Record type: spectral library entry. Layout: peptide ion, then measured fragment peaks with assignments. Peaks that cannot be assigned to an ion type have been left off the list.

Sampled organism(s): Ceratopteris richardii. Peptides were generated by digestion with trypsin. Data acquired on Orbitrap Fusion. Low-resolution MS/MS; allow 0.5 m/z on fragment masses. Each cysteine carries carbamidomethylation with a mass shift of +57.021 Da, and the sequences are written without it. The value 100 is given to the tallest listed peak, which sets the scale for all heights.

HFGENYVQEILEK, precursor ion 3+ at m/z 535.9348
276.2 3% (y2), 374.8 23% (b6²⁺), 380.4 14% (y6²⁺), 389.3 5% (y3), 424.4 100% (b7²⁺), 430.0 23% (y7²⁺), 479.3 10% (b8-H2O²⁺), 585.2 9% (b5)
609.5 20% (b10²⁺), 631.5 11% (y5), 666.2 16% (b11²⁺), 730.5 18% (b12²⁺), 748.3 47% (b6), 759.4 77% (y6), 847.3 6% (b7), 858.5 6% (y7)
Conf.: near certain